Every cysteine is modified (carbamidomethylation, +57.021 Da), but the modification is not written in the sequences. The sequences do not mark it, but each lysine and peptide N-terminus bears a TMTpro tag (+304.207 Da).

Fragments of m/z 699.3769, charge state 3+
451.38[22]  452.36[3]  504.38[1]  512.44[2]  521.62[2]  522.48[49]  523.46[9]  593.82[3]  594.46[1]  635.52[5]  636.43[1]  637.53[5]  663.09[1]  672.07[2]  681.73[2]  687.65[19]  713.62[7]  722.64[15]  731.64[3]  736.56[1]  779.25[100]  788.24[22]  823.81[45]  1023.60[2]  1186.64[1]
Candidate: EQGADAFYSSTLAK
Probability correct: 0.99
Not ruled out: none close
Formula: C81[13C]14H148N18[15N]4O30
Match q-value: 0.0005
Protein match: Alkylhalidase CmlS (Q9AL91)
Position in protein: 242-255
Taxon: Streptomyces venezuelae
Matched peaks: 451.38 [y1+], 452.36 [y1+ isotope], 504.38 [y2-H2O+], 512.44 [b7++], 522.48 [y2+], 523.46 [y2+ isotope], 593.82 [b8++], 635.52 [y3+], 636.43 [y3+ isotope], 672.07 [b10-H2O++], 722.64 [b11-H2O++], 731.64 [b11++], 736.56 [y4+], 779.25 [b12-H2O++], 788.24 [b12++], 823.81 [b13++], 1023.60 [b7+], 1186.64 [b8+]

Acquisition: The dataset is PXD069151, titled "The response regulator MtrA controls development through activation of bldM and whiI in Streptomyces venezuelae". Sample organism: Streptomyces venezuelae. The study asks how the response regulator MtrA controls development in Streptomyces venezuelae, whose deletion mutant is bald on R2YE but sporulates on MYM agar. Wild-type and mtrA deletion strains were grown on MYM or R2YE (without glucose) agar and compared by TMT-multiplexed proteomics. Mycelium from 5-day agar colonies lysed (SDS, French press, boiling), methanol/chloroform precipitated, trypsin digested, TMT16plex (12 channels) labelled, pooled, high-pH reversed-phase fractionated, analysed on Orbitrap Eclipse with RTS. Recorded for this sample: strain: NRRL B-65442; material: mycelium from agar colonies; time: 5 days; mixed channels: wild type and mtrA deletion, each on MYM agar and R2YE agar; genome: NZ_CP018074.1. Cleaved with trypsin. These are CID spectra acquired on Orbitrap Eclipse. Fragment tolerance: 0.5 m/z.